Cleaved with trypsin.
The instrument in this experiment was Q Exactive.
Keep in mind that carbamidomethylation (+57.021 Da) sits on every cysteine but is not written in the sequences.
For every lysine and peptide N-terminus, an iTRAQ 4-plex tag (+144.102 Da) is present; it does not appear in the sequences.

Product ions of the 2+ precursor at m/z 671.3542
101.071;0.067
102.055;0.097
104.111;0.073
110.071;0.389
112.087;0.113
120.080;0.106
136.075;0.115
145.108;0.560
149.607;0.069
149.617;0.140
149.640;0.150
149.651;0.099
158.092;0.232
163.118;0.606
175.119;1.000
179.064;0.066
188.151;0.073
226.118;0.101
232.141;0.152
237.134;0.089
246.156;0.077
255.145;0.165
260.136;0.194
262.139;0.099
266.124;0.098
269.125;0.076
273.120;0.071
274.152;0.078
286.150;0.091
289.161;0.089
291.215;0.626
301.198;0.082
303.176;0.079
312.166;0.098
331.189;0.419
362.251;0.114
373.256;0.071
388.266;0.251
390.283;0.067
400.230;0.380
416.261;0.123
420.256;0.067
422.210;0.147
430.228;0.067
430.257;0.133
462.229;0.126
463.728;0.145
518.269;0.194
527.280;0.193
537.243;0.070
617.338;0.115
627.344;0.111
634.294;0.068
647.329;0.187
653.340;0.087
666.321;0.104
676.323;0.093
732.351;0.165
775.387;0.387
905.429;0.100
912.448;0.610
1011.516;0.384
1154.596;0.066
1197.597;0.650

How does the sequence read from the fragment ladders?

Precursor neutral mass is 1340.694 Da (m/z 671.3542, charge state 2+).

y ions read from the C-terminal end; the starting point is water plus a proton (19.018):
y1 175.119: +156.101 = R
y2 303.176: +128.057 = Q
y3 416.261: +113.085 = L/I
y5 647.329: +231.068 = a gap that fits A + C(+57.02) (order open)
y6 775.387: +128.058 = Q
y7 912.448: +137.061 = H
y8 1011.516: +99.068 = V
Going from the last y ion to the whole peptide (MH+): 330.19 = W with the terminal +144.10

b ions, from the N-terminus, starting at a proton (1.007):
b1 331.189: +330.182 = W with the terminal +144.10
b2 430.257: +99.068 = V

Putting the steps together: WVHQ<231.068>LQR. This is not a full sequence. L is written for L/I.

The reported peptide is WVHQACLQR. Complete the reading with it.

231.068: AC(cam), 231.068 by calculation
The peptide's calculated mass is 1340.689 Da.

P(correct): 0.99
Annotated peaks: 101.07 (immonium Q), 110.07 (immonium H), 112.09 (immonium R-NH3), 145.11 (cleaved tag), 158.09 (y1-NH3), 175.12 (y1), 286.15 (y2-NH3), 303.18 (y2), 331.19 (b1), 416.26 (y3), 430.26 (b2), 463.73 (b6^2), 647.33 (y5), 775.39 (y6), 912.45 (y7), 1011.52 (y8)